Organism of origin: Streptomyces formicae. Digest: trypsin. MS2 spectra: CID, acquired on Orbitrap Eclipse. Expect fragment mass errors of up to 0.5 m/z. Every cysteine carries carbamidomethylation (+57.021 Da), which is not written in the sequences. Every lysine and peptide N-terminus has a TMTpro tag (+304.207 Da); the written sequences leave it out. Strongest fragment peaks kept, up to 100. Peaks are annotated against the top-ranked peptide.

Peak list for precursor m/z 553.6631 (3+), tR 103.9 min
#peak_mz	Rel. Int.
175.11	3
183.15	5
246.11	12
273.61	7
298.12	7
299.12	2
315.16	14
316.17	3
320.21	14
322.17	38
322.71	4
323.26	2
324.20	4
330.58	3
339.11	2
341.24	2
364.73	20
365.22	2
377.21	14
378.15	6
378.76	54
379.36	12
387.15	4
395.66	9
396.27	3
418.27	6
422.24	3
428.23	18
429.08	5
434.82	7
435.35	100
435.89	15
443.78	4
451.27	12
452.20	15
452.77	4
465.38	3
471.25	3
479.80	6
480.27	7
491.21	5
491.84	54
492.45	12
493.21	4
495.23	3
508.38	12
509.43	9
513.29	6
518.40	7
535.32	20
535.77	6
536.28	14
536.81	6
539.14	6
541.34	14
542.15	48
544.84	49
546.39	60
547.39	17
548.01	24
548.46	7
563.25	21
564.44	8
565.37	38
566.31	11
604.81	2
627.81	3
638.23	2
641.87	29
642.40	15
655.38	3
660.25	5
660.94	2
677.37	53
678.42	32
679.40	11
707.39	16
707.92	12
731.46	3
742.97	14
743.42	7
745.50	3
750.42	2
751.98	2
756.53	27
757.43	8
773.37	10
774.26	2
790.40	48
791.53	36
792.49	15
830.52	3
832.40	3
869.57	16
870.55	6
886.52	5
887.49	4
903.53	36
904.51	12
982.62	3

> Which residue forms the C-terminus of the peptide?
Arginine (R).

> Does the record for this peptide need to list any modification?
None.

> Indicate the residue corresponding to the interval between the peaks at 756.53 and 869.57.
The spacing comes out at 113.04. That corresponds to leucine or isoleucine (L/I), residue mass 113.08.

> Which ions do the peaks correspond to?
mz,ion
175.11,y1
246.11,y2
377.21,y3
563.25,y4
677.37,y5
790.40,y6
395.66,y6^2
903.53,y7
452.20,y7^2
418.27,b1
546.39,b2
756.53,b4
378.76,b4^2
869.57,b5
435.35,b5^2
982.62,b6
491.84,b6^2
641.87,b8^2
707.39,b9^2
742.97,b10^2
773.37,y6-17
518.40,a2
548.01,precursor-18^3
547.39,b2 M+1
564.44,y4 M+1
757.43,b4 M+1
774.26,y6-17 M+1
870.55,b5 M+1
904.51,y7 M+1

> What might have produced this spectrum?
LQPLLLNWMAR
Conf.: 99%

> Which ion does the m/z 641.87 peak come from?
m/z 641.87, ion b8^2, the first 8 residues (LQPLLLNW), charge 2+.